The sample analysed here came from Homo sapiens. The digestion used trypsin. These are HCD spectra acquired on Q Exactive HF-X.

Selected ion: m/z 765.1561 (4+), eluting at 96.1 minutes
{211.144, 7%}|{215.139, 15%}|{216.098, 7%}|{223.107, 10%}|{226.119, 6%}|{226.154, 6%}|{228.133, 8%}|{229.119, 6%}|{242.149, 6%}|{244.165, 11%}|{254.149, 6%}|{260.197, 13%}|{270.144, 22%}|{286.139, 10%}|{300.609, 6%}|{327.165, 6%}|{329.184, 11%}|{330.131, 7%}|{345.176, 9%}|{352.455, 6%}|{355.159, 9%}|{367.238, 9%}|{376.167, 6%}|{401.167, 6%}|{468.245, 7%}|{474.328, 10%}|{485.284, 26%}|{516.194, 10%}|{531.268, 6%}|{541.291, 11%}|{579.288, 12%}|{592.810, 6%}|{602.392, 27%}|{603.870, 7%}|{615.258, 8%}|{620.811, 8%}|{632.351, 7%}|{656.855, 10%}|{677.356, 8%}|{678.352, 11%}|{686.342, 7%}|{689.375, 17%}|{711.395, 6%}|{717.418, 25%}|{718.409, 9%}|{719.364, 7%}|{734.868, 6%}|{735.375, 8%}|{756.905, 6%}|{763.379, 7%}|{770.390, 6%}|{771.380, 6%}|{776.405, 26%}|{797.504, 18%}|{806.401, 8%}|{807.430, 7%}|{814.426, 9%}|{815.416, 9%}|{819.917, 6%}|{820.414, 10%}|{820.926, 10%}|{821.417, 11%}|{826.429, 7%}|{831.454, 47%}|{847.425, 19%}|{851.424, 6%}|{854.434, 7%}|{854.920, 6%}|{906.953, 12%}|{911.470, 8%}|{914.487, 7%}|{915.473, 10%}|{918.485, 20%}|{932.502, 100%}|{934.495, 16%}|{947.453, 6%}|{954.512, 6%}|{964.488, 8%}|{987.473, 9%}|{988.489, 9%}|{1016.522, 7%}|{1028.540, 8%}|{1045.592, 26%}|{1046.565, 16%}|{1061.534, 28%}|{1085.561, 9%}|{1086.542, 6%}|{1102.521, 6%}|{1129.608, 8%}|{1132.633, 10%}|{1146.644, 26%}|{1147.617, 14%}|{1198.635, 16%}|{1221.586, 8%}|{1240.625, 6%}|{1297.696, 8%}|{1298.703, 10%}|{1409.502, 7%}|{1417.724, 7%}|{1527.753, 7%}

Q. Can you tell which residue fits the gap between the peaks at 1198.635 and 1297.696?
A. Taking the difference yields 99.061, in agreement with valine (V), residue mass 99.068.

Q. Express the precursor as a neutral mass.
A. 3056.595 Da. Working: subtract the proton mass 1.00728 from the m/z, then multiply by 4.

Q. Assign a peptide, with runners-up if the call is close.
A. SSLGPVGLDKMLVDDIGDVTITNDGATILK
Match probability: 99%

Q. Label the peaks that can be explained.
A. 260.197: y2+; 474.328: y4+; 602.392: y6+; 717.418: y7+; 831.454: y8+; 932.502: y9+; 1045.592: y10+; 1146.644: y11+; 345.176: b4+; 541.291: b6+; 711.395: b8+; 826.429: b9+; 954.512: b10+; 1085.561: b11+; 1198.635: b12+; 1297.696: b13+; 1527.753: b15+; 820.926: b16++; 906.953: b18++; 814.426: y8-NH3+; 914.487: y9-H2O+; 915.473: y9-NH3+; 1129.608: y11-NH3+; 756.905: y15-H2O++; 270.144: b3-H2O+; 327.165: b4-H2O+; 254.149: internal GPV; 286.139: internal GLD; 330.131: internal VDD; 401.167: internal DDIG; 1298.703: b13+ isotope

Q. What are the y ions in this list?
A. y2, y4, y6, y7, y8, y9, y10 and y11.

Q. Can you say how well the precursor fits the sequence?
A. Compared with the calculated m/z (765.1561), the error amounts to +0.1 ppm.

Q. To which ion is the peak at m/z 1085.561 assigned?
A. Ion: b11+. m/z: 1085.561. Corresponds to the first 11 residues (SSLGPVGLDKM), charge 1+.

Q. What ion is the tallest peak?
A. m/z 932.502 represents y9+, namely the last 9 residues (TNDGATILK), charge 1+.